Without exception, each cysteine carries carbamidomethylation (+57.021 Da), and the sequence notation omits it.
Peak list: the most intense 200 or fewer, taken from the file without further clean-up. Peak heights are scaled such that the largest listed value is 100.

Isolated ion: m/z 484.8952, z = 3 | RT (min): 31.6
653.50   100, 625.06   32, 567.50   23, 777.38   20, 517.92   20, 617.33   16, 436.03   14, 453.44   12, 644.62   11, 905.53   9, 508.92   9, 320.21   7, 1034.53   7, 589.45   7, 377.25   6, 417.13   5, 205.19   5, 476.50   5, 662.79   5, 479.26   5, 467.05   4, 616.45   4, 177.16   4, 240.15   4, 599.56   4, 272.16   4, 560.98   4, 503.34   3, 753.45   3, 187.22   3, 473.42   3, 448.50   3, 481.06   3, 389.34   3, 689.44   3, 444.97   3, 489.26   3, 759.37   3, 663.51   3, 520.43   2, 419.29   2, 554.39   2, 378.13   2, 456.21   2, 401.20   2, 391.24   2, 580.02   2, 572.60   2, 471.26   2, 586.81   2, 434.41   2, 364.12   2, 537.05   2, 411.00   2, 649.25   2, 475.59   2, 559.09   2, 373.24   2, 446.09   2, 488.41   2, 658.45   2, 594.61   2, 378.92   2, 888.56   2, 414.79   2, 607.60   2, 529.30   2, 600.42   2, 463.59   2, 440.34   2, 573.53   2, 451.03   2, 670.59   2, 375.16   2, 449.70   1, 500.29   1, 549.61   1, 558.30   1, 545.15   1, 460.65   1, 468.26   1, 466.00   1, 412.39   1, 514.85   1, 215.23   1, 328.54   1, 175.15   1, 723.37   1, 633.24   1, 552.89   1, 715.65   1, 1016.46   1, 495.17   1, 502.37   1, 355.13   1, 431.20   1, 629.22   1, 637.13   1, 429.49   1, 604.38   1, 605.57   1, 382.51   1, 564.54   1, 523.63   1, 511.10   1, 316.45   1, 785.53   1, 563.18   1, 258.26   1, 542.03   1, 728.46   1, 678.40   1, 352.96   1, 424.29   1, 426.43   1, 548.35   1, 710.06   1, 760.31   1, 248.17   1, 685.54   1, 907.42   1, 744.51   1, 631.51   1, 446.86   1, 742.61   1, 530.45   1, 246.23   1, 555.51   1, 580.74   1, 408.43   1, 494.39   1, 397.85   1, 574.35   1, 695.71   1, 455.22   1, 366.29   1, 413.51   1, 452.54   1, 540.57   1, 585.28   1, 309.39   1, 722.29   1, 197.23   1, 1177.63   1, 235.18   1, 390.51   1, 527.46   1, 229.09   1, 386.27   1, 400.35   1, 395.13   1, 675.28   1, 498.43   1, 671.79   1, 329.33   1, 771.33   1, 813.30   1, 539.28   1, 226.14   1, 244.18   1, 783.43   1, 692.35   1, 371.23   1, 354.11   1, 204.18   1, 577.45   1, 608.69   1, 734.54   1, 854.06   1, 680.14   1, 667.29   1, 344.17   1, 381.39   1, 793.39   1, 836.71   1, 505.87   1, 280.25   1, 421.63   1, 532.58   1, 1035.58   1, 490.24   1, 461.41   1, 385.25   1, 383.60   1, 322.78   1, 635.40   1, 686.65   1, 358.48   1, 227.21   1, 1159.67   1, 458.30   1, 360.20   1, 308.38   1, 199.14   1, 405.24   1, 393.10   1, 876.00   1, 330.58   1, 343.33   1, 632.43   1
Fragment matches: [(617.33, "y(5)"), (777.38, "y(6)"), (389.34, "y(6)++"), (905.53, "y(7)"), (453.44, "y(7)++"), (1034.53, "y(8)"), (517.92, "y(8)++"), (567.50, "y(9)++"), (625.06, "y(10)++"), (653.50, "y(11)++"), (436.03, "y(11)+++"), (205.19, "b(2)"), (320.21, "b(3)"), (419.29, "b(4)"), (503.34, "y(4)-NH3"), (508.92, "y(8)-H2O++"), (401.20, "b(4)-H2O"), (177.16, "a(2)"), (391.24, "a(4)"), (644.62, "y(11)-H2O++ or b(11)-H2O++"), (1035.58, "y(8) iso1")]
Likeliest peptide: FGDVEKCPRCGK
Chance of being right: 0.99
PTMs: only the fixed ones
Formula: C60H97N19O19S2
Error: -0.8 ppm
Share of listed intensity explained: 54%
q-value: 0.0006
Protein: Cysteine and glycine-rich protein 3 (CSRP3, A0A6J0SQ70)
Species: Pogona vitticeps
Observed mass: 1451.664 Da
Stretches of unproven order: P8-K12

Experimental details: Sampled organism(s): Pogona vitticeps. Protease: trypsin. For these measurements the instrument was Orbitrap Fusion Lumos. Fragments were measured at unit resolution, so match them within 0.5 m/z.